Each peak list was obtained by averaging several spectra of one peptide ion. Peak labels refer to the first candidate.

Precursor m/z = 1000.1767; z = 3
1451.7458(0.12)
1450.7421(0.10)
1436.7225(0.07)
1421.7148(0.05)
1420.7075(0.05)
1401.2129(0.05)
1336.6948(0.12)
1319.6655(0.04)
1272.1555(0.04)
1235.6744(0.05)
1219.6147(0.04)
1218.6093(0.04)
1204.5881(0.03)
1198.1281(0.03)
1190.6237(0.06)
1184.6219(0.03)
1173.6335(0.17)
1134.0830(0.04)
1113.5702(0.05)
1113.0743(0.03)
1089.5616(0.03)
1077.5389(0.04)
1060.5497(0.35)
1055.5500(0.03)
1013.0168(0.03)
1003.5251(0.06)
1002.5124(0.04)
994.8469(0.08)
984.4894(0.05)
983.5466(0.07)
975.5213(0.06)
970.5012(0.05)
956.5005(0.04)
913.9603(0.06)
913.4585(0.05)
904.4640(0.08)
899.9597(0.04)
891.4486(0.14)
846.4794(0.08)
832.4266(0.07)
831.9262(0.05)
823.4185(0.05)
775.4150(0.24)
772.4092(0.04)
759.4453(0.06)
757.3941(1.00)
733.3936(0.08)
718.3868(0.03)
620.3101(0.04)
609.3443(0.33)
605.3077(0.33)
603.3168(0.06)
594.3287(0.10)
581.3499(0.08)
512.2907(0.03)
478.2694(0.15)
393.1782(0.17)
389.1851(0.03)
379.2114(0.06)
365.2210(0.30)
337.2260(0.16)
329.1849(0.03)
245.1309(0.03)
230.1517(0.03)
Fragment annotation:
m/z 379.21: y3 +FGR
m/z 605.31: y5 +PE
m/z 718.39: y6 +I
m/z 775.42: y7 +G
m/z 1003.53: y9 +ID
m/z 1060.55: y10 +G
m/z 1173.63: y11 +L
m/z 1336.69: y12 +Y
m/z 1450.74: y13 +N
m/z 329.18: b3 +KAE
m/z 620.31: b5 +QY
m/z 733.39: b6 +L
m/z 846.48: b7 +L
m/z 975.52: b8 +E
m/z 1089.56: b9 +N
m/z 1218.61: b10 +E
m/z 1319.67: b11 +T
m/z 1420.71: b12 +T
m/z 831.93: b14^2 +KN
m/z 913.46: b15^2 +Y
m/z 823.42: b14-NH3^2
m/z 1190.62: a10
m/z 230.15: internal TK
m/z 832.43: b14^2 13C
m/z 913.96: b15^2 13C
m/z 1219.61: b10 13C
m/z 1421.71: b12 13C
m/z 1451.75: y13 13C
Possible sequences:
#1 KAEQYLLENETTKNYLGIDGIPEFGR (prob. 0.80)
#2 KAEQYLLENETTKNYLGIDGLPEFGR (prob. 0.20)

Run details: The sample was sourced from Escherichia coli. Fragmentation: HCD.